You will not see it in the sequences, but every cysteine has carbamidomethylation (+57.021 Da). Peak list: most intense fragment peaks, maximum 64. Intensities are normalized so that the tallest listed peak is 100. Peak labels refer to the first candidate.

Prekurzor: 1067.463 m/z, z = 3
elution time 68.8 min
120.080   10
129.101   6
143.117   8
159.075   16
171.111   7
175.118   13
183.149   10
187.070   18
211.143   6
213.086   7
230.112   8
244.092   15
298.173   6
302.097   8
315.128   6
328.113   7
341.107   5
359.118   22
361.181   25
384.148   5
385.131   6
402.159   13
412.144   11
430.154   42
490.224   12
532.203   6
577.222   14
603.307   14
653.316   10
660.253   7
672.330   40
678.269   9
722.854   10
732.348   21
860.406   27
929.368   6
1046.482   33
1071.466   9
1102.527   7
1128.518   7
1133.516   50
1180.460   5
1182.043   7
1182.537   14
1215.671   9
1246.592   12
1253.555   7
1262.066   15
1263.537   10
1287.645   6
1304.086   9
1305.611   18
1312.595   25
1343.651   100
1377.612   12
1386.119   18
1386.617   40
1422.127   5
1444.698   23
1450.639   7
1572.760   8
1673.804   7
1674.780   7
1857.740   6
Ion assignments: y1+ (175.118), y3+ (361.181), y4+ (490.224), y5+ (603.307), y6+ (732.348), y7+ (860.406), y8+ (1046.482), y9+ (1133.516), y10+ (1246.592), y11+ (1343.651), y11++ (672.330), y12+ (1444.698), y12++ (722.854), y13+ (1572.760), y14+ (1673.804), y20++ (1182.043), y21++ (1262.066), y23++ (1386.119), b2+ (187.070), b3+ (302.097), b4+ (359.118), b5+ (430.154), b6+ (577.222), b7+ (678.269), b17+ (1857.740), b17++ (929.368), y21-NH3++ (1253.555), y23-NH3++ (1377.612), b4-H2O+ (341.107), b5-H2O+ (412.144), b7-H2O+ (660.253), a2+ (159.075), a5+ (402.159), internal PL-CO (183.149), internal PL (211.143), internal TQ (230.112), internal ADG (244.092), internal PLS (298.173), internal ADGA (315.128), F immonium (120.080), y20++ isotope (1182.537), y23++ isotope (1386.617)
Candidate peptides:
1) DADGAFTCCTNDKATQTPLSWQELEGER | secure
Formula: C132H202N38O51S2; Monoisotopic mass: 3199.3823 Da; Explained intensity: 80%; Taxon: Homo sapiens; Measured neutral mass: 3199.367 Da

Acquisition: Taxonomy: Homo sapiens. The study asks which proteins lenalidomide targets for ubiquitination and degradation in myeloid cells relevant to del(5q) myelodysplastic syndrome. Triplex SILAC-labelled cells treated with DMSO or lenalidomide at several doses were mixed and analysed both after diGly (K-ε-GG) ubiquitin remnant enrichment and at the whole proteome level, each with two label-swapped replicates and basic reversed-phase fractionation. Recorded for this sample: extract: whole proteome; method: triplex SILAC (light/medium/heavy), basic reversed-phase fractionation, Q Exactive; silac mix: light lenalidomide 1 uM, medium lenalidomide 10 uM, heavy DMSO; fraction: 21. Digestion was done with trypsin. How were the ions fragmented? By HCD.